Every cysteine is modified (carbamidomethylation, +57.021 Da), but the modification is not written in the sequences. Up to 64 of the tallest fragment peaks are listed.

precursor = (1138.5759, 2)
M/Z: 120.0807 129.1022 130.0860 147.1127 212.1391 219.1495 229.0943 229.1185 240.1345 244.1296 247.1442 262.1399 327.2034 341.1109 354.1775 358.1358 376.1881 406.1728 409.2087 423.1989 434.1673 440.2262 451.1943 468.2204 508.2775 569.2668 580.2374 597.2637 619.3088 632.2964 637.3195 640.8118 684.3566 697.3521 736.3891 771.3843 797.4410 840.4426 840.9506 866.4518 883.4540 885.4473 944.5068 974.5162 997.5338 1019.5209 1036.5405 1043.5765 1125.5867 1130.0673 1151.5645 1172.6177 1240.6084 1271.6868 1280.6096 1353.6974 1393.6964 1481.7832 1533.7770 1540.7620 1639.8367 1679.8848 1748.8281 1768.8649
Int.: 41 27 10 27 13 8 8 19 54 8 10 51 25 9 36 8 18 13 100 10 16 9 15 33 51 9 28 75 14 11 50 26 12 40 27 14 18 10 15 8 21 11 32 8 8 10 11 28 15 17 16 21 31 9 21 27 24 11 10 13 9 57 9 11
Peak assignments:
y3 409.2087
b5 597.2637
y14 1679.8848
b2 240.1345
y2 262.1399
y4 508.2775
y5 637.3195
immonium F 120.0807
b12++ 697.3521
b3 354.1775
b4 468.2204
y10 1240.6084
b5-NH3 580.2374
y1 147.1127
y1-H2O 129.1022
y11 1353.6974
y6 736.3891
b11++ 640.8118
PTK internal 327.2034
b12 1393.6964
y7 883.4540
b11 1280.6096
LD internal 229.1185
FVE internal 376.1881
precursor-NH3++ 1130.0673
b10 1151.5645
y14++ 13C 840.9506
y9 1125.5867
b4-NH3 451.1943
y5-H2O 619.3088
a2 212.1391
b13 1540.7620
PTKLDE internal 684.3566
y12 1481.7832
b9 1036.5405
b11-NH3++ 632.2964
b15 1768.8649
FV internal 247.1442
y1-NH3 130.0860
b9-NH3 1019.5209
y14++ 840.4426
a4 440.2262
a5 569.2668
b14 1639.8367
NNE internal 358.1358
FV-CO internal 219.1495
y2-H2O 244.1296
NN internal 229.0943
Candidate: (+26.02)-VNNNEPTKLDELFVEVFDK
Match confidence: possible, 40%
Neutral mass: 2275.137 Da

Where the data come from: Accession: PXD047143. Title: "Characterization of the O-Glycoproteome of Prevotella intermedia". Biological source: Prevotella intermedia ATCC 25611 = DSM 20706. Conditions of this sample: strain: ATCC 25611. Enzyme used for proteolysis: trypsin. What were the spectra measured on? Orbitrap Fusion Lumos.